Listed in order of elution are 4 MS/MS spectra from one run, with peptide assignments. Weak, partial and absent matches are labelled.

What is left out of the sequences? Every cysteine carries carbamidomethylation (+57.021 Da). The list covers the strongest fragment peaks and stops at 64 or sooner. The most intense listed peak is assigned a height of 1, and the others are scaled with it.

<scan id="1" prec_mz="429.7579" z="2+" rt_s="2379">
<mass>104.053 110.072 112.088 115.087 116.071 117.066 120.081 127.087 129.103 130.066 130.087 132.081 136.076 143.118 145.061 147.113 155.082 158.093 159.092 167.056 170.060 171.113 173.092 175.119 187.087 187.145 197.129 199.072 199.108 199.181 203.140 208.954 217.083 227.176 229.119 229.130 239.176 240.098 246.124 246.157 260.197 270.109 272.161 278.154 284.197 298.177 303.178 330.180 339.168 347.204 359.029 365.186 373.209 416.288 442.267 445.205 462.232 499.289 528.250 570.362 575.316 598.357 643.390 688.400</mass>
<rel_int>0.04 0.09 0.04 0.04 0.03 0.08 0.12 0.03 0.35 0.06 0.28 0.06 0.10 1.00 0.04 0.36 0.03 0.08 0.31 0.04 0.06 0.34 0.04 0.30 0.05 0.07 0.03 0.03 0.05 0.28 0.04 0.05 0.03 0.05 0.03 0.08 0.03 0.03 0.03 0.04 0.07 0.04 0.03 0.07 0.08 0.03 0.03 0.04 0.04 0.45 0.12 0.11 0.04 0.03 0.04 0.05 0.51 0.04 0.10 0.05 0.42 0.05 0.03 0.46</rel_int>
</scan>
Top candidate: GILIDTAR
Match probability: 0.98
Ions assigned:
R-NH3 immonium: 112.088
a2: 143.118
internal TA-H2O: 155.082
y1-NH3: 158.093
b2: 171.113
internal TA: 173.092
y1: 175.119
internal DT-H2O: 199.072
internal IL-CO: 199.181
internal DT: 217.083
internal IL: 227.176
internal ID: 229.119
y2-NH3: 229.130
y2: 246.157
b3: 284.197
y3-NH3: 330.180
y3: 347.204
y4-NH3: 445.205
y4: 462.232
y5: 575.316
y6: 688.400

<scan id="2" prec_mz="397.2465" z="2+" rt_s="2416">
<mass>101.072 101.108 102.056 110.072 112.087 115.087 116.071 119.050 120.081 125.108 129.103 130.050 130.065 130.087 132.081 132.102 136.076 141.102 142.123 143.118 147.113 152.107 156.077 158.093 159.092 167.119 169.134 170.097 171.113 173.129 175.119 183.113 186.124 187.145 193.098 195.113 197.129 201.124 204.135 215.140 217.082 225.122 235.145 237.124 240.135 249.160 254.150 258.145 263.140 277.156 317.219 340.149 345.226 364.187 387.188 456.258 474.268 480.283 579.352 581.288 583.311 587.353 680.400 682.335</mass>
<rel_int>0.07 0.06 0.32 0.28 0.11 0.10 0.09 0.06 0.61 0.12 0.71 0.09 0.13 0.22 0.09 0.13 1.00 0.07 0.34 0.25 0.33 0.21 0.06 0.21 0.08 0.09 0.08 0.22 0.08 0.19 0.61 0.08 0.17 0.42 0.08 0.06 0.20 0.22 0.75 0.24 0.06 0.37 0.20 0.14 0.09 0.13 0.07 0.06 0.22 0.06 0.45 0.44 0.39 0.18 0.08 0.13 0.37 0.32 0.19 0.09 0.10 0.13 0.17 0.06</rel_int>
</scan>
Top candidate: LTVYLGK
Match probability: 0.95
Ions assigned:
K immonium: 101.108
y1-H2O: 129.103
y1-NH3: 130.087
Y immonium: 136.076
y1: 147.113
y2-H2O: 186.124
a2: 187.145
b2-H2O: 197.129
y2: 204.135
b2: 215.140
y3: 317.219
internal TVY: 364.187
y4: 480.283
y5: 579.352
y6: 680.400

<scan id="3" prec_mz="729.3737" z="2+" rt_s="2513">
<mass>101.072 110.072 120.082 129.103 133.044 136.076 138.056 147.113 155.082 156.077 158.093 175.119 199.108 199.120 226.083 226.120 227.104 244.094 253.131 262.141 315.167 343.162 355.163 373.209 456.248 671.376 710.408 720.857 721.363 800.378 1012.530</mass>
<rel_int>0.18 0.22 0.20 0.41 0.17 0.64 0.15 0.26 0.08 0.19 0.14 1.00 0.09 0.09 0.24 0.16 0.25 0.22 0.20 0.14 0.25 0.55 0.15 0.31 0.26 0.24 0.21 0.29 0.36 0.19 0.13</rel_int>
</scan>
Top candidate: no confident match

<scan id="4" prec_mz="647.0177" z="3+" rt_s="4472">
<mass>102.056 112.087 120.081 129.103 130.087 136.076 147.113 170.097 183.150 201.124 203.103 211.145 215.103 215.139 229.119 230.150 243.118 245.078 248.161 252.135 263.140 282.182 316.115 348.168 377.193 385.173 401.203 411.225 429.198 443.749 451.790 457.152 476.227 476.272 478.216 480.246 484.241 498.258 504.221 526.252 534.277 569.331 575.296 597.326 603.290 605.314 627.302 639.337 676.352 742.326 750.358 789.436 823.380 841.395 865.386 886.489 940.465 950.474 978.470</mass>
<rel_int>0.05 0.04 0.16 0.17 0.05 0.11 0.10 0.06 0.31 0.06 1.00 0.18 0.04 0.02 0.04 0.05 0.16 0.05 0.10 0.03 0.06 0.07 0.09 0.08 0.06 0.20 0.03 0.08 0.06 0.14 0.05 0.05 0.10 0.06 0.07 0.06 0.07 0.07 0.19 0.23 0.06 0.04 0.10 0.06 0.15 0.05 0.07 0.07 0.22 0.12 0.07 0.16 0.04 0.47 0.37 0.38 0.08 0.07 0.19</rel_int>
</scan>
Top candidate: unidentified

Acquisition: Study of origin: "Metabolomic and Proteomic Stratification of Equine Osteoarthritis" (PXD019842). The sample is from Equus caballus. Sample conditions: material: synovial fluid; extract: ProteoMiner depleted. Proteins were proteolysed with trypsin. The instrument in this experiment was Q Exactive.